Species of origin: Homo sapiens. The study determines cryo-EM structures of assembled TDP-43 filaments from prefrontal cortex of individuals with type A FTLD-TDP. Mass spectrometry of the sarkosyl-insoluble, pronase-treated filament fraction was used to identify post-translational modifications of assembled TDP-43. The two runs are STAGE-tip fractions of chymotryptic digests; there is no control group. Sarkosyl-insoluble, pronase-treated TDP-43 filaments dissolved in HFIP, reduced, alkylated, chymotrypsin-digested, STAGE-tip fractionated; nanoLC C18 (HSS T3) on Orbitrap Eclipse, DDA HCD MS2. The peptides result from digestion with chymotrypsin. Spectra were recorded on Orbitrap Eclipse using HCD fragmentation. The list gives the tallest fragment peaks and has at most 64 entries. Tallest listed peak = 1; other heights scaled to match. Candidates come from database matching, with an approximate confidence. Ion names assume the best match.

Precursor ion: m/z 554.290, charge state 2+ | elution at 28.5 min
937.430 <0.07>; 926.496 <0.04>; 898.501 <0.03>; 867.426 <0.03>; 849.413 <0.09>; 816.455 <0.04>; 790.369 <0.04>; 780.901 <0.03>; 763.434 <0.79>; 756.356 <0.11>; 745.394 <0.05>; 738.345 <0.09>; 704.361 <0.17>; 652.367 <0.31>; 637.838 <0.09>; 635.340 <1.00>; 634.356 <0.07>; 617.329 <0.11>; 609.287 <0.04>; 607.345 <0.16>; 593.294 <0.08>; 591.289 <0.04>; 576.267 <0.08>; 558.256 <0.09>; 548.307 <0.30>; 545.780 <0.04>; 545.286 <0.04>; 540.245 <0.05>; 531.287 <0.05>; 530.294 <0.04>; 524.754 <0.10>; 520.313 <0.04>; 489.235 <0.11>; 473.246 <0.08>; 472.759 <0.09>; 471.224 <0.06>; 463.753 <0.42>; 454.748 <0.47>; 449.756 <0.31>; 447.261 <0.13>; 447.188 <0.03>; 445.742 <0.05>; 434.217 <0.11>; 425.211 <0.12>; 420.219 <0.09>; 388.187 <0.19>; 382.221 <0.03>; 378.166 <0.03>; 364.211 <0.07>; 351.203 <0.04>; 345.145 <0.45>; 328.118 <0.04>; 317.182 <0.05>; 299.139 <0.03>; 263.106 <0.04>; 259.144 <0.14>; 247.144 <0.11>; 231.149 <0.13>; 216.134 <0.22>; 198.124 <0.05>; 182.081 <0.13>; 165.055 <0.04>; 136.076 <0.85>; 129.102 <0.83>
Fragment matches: y1 = 182.081, y2 = 345.145, y6 = 790.369, y7 = 937.430, b3 = 447.261, b4 = 548.307, b5 = 635.340, b6 = 763.434, b6++ = 382.221, b7 = 926.496, b7++ = 463.753, b4-H2O = 530.294, b4-NH3 = 531.287, b5-H2O = 617.329, b7-H2O++ = 454.748, a4 = 520.313, a5 = 607.345, a7 = 898.501, parent-H2O++ = 545.286, parent-NH3++ = 545.780, internal-SK-H2O = 198.124, internal-SK = 216.134, internal-TSK = 317.182, internal-FET = 378.166, imm. Y = 136.076
Leading candidate: K[+42.0470]FETSKYY (prob. 0.70)